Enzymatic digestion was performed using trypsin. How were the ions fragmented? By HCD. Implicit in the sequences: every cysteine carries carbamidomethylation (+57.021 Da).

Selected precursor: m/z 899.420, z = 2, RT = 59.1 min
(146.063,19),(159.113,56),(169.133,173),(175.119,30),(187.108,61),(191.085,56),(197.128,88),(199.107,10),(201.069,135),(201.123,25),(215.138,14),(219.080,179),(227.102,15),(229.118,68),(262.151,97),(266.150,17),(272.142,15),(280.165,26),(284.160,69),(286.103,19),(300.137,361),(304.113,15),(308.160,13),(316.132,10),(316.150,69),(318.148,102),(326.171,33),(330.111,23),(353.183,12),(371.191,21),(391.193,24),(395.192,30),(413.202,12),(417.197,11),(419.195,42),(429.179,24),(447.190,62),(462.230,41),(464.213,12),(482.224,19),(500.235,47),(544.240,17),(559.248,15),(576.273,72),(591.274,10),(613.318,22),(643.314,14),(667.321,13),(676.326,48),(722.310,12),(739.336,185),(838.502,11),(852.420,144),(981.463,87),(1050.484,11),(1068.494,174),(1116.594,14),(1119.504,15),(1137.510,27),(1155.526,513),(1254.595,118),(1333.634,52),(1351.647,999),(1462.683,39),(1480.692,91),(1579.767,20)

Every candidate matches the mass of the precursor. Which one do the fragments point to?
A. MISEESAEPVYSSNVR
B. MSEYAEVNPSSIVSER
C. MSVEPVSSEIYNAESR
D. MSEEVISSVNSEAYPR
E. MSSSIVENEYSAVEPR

C, which is MSVEPVSSEIYNAESR. b and y ions matched to peaks: 1 for A, 4 for B, 20 for C, 3 for D and 3 for E.

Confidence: 99%
Assigned peaks: 159.113 -> int SV-CO; 169.133 -> int PV-CO; 175.119 -> y1+; 187.108 -> int SV; 191.085 -> a2+; 197.128 -> int PV; 199.107 -> int EP-CO; 201.069 -> b2-H2O+; 201.123 -> int VE-CO; 219.080 -> b2+; 227.102 -> int EP; 229.118 -> int VE; 262.151 -> y2+; 266.150 -> int PVS-H2O; 284.160 -> int PVS; 286.103 -> int SSE-H2O; 300.137 -> b3-H2O+; 304.113 -> int SSE; 308.160 -> int VEP-H2O; 316.150 -> int SVE; 318.148 -> b3+; 326.171 -> int VEP; 371.191 -> int PVSS; 391.193 -> y3+; 413.202 -> int SVEP; 417.197 -> int SSEI; 419.195 -> a4+; 429.179 -> b4-H2O+; 447.190 -> b4+; 462.230 -> y4+; 482.224 -> y8-H2O++; 500.235 -> int PVSSE; 544.240 -> b5+; 559.248 -> y5-NH3+; 576.273 -> y5+; 613.318 -> int PVSSEI; 643.314 -> b6+; 667.321 -> y12-H2O++; 676.326 -> y12++; 722.310 -> y6-NH3+; 739.336 -> y6+; 852.420 -> y7+; 981.463 -> y8+; 1050.484 -> y9-H2O+; 1068.494 -> y9+; 1137.510 -> y10-H2O+; 1155.526 -> y10+; 1254.595 -> y11+; 1333.634 -> y12-H2O+; 1351.647 -> y12+; 1462.683 -> y13-H2O+; 1480.692 -> y13+; 1579.767 -> y14+